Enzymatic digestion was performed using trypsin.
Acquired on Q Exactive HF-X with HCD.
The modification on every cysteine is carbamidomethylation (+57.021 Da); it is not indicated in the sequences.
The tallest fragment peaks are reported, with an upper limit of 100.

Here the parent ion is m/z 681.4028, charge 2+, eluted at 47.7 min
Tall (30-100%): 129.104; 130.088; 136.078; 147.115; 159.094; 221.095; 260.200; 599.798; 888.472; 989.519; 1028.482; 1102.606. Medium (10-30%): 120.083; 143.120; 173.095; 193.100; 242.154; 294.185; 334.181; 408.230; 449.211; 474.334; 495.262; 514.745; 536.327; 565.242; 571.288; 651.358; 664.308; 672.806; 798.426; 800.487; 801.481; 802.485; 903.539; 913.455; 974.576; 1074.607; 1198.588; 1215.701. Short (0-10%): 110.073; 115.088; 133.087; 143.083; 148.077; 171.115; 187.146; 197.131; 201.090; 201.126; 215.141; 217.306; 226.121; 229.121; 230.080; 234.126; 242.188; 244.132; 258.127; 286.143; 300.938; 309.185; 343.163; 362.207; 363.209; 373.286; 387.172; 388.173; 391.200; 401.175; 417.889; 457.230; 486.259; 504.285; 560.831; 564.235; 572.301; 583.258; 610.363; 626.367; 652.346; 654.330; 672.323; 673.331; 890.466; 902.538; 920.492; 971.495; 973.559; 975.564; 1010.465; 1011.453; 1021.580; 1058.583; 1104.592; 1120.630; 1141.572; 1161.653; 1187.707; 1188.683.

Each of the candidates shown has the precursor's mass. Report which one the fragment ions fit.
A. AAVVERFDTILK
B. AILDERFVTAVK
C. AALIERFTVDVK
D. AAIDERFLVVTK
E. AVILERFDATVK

It's A: AAVVERFDTILK. Compare the matched b and y ions: 14 for A, 1 for B, 3 for C, 3 for D and 2 for E.

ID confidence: confident, 99%
What each peak is:
| m/z | ion |
|---|---|
| 115.09 | a2 |
| 120.08 | Imm-F |
| 129.10 | y1-H2O |
| 130.09 | y1-NH3 |
| 143.08 | b2 |
| 147.12 | y1 |
| 242.15 | b3 |
| 242.19 | y2-H2O |
| 260.20 | y2 |
| 373.29 | y3 |
| 474.33 | y4 |
| 486.26 | b9-H2O++ |
| 495.26 | b9++ |
| 560.83 | y9++ |
| 610.36 | y10++ |
| 626.37 | b6 |
| 888.47 | b8 |
| 971.50 | b9-H2O |
| 989.52 | b9 |
| 1021.58 | y8 |
| 1074.61 | a10 |
| 1102.61 | b10 |
| 1215.70 | b11 |
Probable second peptide in the scan: YGLDDFDKNFK (2+, m/z 681.33): b2 221.10, y2 294.19, b3 334.18, y3 408.23, b4 449.21, y4 536.33, b5 564.24, y5 651.36, y6 798.43, y7 913.46, y8 1028.48, y9 1141.57, y10 1198.59